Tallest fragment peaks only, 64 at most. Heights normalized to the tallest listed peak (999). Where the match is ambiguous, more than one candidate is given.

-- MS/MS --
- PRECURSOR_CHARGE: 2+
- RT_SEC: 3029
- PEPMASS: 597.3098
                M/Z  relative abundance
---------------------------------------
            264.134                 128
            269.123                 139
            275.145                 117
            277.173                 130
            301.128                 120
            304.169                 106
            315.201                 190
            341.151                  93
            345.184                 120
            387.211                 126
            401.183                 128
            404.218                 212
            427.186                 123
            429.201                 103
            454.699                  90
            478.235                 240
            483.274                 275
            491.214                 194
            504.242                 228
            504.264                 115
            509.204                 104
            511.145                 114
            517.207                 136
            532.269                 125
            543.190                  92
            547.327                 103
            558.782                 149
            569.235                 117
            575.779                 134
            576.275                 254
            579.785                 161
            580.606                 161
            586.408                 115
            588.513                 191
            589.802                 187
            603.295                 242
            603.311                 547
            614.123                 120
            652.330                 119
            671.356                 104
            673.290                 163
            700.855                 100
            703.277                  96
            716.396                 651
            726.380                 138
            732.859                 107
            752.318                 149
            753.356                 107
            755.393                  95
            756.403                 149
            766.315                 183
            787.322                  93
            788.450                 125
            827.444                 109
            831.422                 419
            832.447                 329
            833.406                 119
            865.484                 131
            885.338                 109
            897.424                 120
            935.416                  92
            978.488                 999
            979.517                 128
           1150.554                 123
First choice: SKFDIAEVER (confidence 0.99)
Modified residues: none; Chemical formula: C52H84N14O18; Explained intensity: 28%; Bonds covered: 5 of 9; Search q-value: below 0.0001; Protein: Protein transport protein tip20 (tip20, Q9C0W8); Species: Schizosaccharomyces pombe
Peak assignments: 429.201 is int DIAE, 478.235 is b_4, 532.269 is y_4, 603.311 is y_5, 716.396 is y_6, 831.422 is y_7, 978.488 is y_8

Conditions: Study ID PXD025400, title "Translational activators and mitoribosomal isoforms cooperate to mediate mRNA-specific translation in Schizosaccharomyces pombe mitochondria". The biological material was derived from Schizosaccharomyces pombe 927. Experimental condition: material: mitochondria; extract: anti-cMyc immunoprecipitate. Enzyme used for proteolysis: trypsin. The measurements were made on timsTOF Pro.